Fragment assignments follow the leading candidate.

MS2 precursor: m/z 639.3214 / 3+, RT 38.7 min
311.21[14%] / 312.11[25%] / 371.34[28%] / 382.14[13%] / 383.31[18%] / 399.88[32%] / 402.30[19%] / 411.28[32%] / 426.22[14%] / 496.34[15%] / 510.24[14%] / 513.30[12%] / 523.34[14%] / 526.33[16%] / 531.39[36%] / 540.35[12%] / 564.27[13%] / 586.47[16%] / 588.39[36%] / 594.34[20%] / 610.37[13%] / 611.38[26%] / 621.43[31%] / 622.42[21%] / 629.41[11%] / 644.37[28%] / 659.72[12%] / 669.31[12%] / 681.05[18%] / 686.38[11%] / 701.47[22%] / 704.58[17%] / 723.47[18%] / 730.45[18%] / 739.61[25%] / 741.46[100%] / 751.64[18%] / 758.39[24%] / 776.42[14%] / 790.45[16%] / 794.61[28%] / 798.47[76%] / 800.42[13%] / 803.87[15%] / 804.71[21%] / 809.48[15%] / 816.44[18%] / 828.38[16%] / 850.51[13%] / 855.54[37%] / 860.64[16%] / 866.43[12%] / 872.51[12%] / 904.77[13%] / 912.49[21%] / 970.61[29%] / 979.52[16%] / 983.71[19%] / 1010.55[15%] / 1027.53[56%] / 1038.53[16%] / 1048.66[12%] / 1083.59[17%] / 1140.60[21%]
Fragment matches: y3 402.30; y5 644.37; y6 741.46; y6^2 371.34; y7 855.54; y8 1027.53; y9 1140.60; b7 629.41; b8 776.42; b11^2 588.39; y4-H2O 513.30; y6-H2O 723.47; y8-NH3 1010.55; b4-H2O 312.11; b5-NH3 426.22; y4 or b10^2 531.39
Likeliest peptide: NGTGIDAFID(cam)NPIENLR
Assignment confidence: likely, 65%
Could also be: NGTGIDAFIDNPIE(cam)NLR (unlikely, 5%); anything else (unlikely, 30%)
Measured neutral mass: 1914.942 Da

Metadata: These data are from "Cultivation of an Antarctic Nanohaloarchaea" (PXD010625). Sample details: run type: fraction series; organism: Candidatus Nanohaloarchaeum antarcticus with Halorubrum lacusprofundi (enrichment co-culture); material: cells (whole cell protein extract); extract: SDS-PAGE gel slice, in-gel trypsin digest; fraction: gel slice 52-95 kDa. Proteins were cut into peptides with trypsin. Note that the instrument was Orbitrap Fusion Lumos. Low-resolution MS/MS; allow 0.5 m/z on fragment masses.